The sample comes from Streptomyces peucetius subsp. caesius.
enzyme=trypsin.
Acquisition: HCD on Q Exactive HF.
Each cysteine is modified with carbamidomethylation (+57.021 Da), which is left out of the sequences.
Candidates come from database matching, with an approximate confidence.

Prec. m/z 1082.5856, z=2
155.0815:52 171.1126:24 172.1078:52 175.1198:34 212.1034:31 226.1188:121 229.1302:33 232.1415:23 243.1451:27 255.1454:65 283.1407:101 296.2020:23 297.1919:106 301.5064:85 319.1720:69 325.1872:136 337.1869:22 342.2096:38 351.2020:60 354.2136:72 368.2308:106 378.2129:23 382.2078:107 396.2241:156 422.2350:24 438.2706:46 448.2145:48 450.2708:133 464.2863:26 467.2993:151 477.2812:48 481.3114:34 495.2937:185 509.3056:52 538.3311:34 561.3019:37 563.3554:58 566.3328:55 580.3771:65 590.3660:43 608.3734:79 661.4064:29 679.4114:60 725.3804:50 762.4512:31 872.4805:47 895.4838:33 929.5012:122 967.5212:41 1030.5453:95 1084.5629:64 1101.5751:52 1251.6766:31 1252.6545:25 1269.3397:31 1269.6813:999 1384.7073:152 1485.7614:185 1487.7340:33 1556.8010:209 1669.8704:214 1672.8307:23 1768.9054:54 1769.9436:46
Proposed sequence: LGPGAVLATDPAATGPLTIESGR [confident]
Molecular formula: C94H158N26O32
Calculated monoisotopic mass: 2163.1535 Da
Error: +1.4 ppm
Cleavages seen: 17 of 22
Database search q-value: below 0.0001
Precursor neutral mass: 2163.157 Da
Order not fixed by the main ion series: L1-G2, P3-G4, P11-A12, P16-T18
Fragment assignments: 1269.6813 = y13, 1669.8704 = y17, 1556.8010 = y16, 1485.7614 = y15, 495.2937 = b6, 396.2241 = b5, 1384.7073 = y14, 467.2993 = a6, 325.1872 = b4, 929.5012 = y9, 226.1188 = int(PGA), 368.2308 = a5, 297.1919 = a4, 283.1407 = int(GPGA), 1030.5453 = y10, 608.3734 = b7, 319.1720 = y3, 580.3771 = a7, 1084.5629 = y11-NH3, 679.4114 = b8, 509.3056 = int(PGAVLA), 1101.5751 = y11, 155.0815 = int(GP), 477.2812 = b6-H2O, 448.2145 = y4, 872.4805 = y8, 438.2706 = int(PGAVL), 590.3660 = b7-H2O, 561.3019 = y5, 175.1198 = y1, 895.4838 = b10, 1251.6766 = y13-H2O, 212.1034 = int(GPG), 762.4512 = b9-H2O, 661.4064 = b8-H2O, 1252.6545 = y13-NH3, 171.1126 = b2, 232.1415 = y2, 378.2129 = b5-H2O